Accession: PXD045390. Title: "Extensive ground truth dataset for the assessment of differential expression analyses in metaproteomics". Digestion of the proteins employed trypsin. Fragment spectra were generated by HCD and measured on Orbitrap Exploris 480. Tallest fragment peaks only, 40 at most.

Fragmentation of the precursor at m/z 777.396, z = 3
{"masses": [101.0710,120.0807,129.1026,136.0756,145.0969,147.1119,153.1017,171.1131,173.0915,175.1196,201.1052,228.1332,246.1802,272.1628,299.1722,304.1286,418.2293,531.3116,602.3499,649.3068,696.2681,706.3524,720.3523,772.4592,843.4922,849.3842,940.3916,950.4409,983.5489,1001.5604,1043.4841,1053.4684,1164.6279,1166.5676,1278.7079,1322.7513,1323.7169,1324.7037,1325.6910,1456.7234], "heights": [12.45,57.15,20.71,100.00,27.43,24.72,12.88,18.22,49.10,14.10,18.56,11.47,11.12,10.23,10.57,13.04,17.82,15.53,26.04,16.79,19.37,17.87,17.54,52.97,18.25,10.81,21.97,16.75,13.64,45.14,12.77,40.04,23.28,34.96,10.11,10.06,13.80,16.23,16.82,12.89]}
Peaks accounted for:
147.1119: y1 +K
246.1802: y2 +V
418.2293: y4 +GD
531.3116: y5 +I
602.3499: y6 +A
772.4592: y8 +GL
843.4922: y9 +A
1001.5604: y11 +GT
1164.6279: y12 +Y
696.2681: b6
940.3916: b8 +PF
1053.4684: b9 +L
1166.5676: b10 +L
201.1052: y4-NH3^2
983.5489: y11-H2O
129.1026: a2
145.0969: internal TA-CO
171.1131: internal GL
173.0915: internal TA
120.0807: F immonium
136.0756: Y immonium
Interpretation: VGYDM(ox)NPFLLYGTAGLAIGDVK (tentative, 50%); alternatively VGYDM(ox)NPFLLYGTAGLALGDVK (tentative, 50%)
The I/L forms fit the peaks equally well.
Measured neutral mass: 2329.166 Da